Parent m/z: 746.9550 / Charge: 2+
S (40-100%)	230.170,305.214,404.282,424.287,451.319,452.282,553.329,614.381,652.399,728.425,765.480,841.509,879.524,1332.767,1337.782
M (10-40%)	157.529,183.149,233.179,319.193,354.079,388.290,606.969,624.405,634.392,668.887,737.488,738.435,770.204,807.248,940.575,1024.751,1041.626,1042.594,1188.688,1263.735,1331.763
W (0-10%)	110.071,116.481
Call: [TMTpro]-FTVLNYK[TMTpro]
Estimated probability: 99%
Formula: C59[13C]14H115N11[15N]4O17
Calculated mass: 1491.8946 Da
Share of listed intensity explained: 60%
Backbone bonds with an ion: 6 of 6
Protein match: Prostaglandin reductase 2 (Ptgr2, Q8VDQ1)
Location: 287-293
Peak assignments: 305.214 = cleaved tag; 424.287 = a1; 451.319 = y1; 452.282 = b1; 553.329 = b2; 614.381 = y2; 624.405 = a3; 634.392 = b3-H2O; 652.399 = b3; 728.425 = y3; 737.488 = a4; 738.435 = precursor-NH3++; 765.480 = b4; 841.509 = y4; 879.524 = b5; 940.575 = y5; 1041.626 = y6; 1042.594 = b6

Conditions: The sample is from Mus musculus. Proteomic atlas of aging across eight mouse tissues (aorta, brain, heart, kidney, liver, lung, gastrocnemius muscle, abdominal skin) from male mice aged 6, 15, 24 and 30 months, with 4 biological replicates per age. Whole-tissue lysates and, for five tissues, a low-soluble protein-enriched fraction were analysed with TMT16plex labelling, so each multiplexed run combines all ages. Digestion protease: trypsin. Measured on Orbitrap Fusion Lumos.